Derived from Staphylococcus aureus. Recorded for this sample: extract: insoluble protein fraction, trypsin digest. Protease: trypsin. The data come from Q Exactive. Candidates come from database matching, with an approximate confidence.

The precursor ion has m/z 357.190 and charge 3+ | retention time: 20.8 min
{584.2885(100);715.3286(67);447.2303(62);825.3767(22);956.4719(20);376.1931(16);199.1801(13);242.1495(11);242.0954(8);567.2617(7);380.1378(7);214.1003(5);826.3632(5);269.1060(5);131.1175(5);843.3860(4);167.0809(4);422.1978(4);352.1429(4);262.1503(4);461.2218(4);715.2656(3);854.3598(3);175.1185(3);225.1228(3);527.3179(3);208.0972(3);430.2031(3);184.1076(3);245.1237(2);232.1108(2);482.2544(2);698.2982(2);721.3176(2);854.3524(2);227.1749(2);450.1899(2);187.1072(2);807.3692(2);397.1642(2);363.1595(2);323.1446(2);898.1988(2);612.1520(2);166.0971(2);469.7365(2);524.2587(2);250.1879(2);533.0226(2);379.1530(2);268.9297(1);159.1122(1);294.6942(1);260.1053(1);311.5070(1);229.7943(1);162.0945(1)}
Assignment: LLQMHANSR
Reliability: 0.99
Alternative assignments: none close
PTMs: none
Bond coverage: 8 of 8
Neutral mass: 1068.548 Da
Annotation:
{584.2885(100) y5;715.3286(67) y6;447.2303(62) y4;825.3767(22) y7-H2O;956.4719(20) y8;376.1931(16) y3;199.1801(13) a2;242.1495(11) int LQ;242.0954(8) ?;567.2617(7) y5-NH3;380.1378(7) ?;214.1003(5) ?;826.3632(5) y7-NH3;269.1060(5) int MH;131.1175(5) ?;843.3860(4) y7;167.0809(4) ?;422.1978(4) y7 2+;352.1429(4) ?;262.1503(4) y2;461.2218(4) ?;715.2656(3) ?;854.3598(3) ?;175.1185(3) y1;225.1228(3) ?;527.3179(3) ?;208.0972(3) ?;430.2031(3) y4-NH3;184.1076(3) ?;245.1237(2) y2-NH3;232.1108(2) int QM-CO;482.2544(2) ?;698.2982(2) y6-NH3;721.3176(2) ?;854.3524(2) ?;227.1749(2) b2;450.1899(2) ?;187.1072(2) ?;807.3692(2) ?;397.1642(2) int QMH;363.1595(2) ?;323.1446(2) int HAN;898.1988(2) ?;612.1520(2) ?;166.0971(2) ?;469.7365(2) y8-H2O 2+;524.2587(2) ?;250.1879(2) ?;533.0226(2) ?;379.1530(2) ?;268.9297(1) ?;159.1122(1) ?;294.6942(1) ?;260.1053(1) int QM;311.5070(1) ?;229.7943(1) ?;162.0945(1) ?}